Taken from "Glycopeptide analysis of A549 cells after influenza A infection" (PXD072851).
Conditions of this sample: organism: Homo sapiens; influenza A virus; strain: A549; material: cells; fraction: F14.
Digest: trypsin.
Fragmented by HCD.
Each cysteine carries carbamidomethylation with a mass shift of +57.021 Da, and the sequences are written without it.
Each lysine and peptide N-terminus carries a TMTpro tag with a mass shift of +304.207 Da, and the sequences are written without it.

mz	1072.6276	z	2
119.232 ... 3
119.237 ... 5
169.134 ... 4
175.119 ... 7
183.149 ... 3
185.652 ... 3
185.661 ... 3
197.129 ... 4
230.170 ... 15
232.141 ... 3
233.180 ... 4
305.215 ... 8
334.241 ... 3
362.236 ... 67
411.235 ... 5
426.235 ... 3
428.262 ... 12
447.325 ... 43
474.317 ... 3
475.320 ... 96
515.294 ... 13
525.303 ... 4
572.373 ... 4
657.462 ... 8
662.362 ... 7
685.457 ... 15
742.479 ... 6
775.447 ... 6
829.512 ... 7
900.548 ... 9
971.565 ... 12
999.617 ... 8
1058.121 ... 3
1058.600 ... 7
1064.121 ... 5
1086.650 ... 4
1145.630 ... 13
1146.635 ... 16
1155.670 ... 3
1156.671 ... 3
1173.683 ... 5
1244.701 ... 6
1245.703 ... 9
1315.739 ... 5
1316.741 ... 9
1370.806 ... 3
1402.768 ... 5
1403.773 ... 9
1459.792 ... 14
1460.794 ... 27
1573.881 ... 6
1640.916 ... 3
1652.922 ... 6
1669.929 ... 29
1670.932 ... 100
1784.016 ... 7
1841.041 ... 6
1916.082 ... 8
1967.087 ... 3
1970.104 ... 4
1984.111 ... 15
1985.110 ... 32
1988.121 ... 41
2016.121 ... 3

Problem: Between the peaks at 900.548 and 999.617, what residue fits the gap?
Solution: A residue mass of 99.068, that of valine (V), matches the observed gap of 99.069.

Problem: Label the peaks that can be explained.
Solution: 175.12 [y1] | 232.14 [y2] | 428.26 [y4] | 515.29 [y5] | 662.36 [y6] | 775.45 [y7] | 971.57 [y9] | 1058.60 [y10] | 1145.63 [y11] | 1244.70 [y12] | 1315.74 [y13] | 1402.77 [y14] | 1459.79 [y15] | 1669.93 [y17] | 362.24 [b1] | 475.32 [b2] | 572.37 [b3] | 685.46 [b4] | 742.48 [b5] | 829.51 [b6] | 900.55 [b7] | 999.62 [b8] | 1086.65 [b9] | 1173.68 [b10] | 411.24 [y4-NH3] | 1155.67 [b10-H2O] | 334.24 [a1] | 447.33 [a2] | 657.46 [a4] | 1064.12 [parent-NH3++] | 169.13 [PV-CO internal] | 197.13 [PV internal] | 426.24 [PLGSA internal] | 525.30 [PLGSAV internal] | 305.22 [cleaved tag] | 1146.64 [y11 13C] | 1156.67 [b10-H2O 13C] | 1245.70 [y12 13C]

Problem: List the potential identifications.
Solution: GLPLGSAVSSPVLFSPVGR
Conf.: 99%
Alternatives: none in contention

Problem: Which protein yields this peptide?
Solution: Nuclear pore complex protein Nup133 (NUP133, Q8WUM0, Homo sapiens), residues 36 to 54.

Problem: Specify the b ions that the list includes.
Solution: b1, b2, b3, b4, b5, b6, b7, b8, b9 and b10.

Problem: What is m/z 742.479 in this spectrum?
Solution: That peak, m/z 742.479, is b5: the first 5 residues (GLPLG), charge 1+.

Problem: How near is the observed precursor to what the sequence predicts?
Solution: Error +3.8 ppm vs. calculated m/z 1072.6236.